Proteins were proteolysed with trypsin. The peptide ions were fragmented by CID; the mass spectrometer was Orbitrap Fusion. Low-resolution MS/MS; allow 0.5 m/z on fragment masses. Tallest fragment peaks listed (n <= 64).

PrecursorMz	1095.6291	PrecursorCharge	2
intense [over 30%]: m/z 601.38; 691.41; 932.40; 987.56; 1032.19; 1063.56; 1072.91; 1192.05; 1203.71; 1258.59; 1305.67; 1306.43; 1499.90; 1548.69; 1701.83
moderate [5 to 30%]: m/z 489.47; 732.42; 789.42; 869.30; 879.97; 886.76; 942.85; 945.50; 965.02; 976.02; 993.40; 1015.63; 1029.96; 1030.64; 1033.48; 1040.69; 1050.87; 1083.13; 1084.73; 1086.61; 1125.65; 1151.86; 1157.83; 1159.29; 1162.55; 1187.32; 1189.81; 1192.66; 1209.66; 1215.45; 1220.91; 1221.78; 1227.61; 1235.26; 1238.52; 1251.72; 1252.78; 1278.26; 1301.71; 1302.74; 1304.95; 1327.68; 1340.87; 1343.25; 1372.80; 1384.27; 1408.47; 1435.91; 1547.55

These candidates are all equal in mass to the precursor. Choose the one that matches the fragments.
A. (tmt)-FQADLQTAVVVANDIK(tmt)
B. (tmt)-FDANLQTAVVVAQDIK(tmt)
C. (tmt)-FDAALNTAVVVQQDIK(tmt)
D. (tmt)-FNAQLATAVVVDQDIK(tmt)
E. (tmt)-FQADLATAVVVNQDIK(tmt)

(tmt)-FQADLQTAVVVANDIK(tmt), labeled A.

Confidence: 99%
Ions assigned: y2 at 489.47 | b4 at 691.41 | y5 at 789.42 | b6 at 932.40 | y7 at 987.56 | b7 at 1033.48 | b9 at 1203.71 | y10 at 1258.59 | b10 at 1302.74 | y12 at 1499.90 | b14 at 1701.83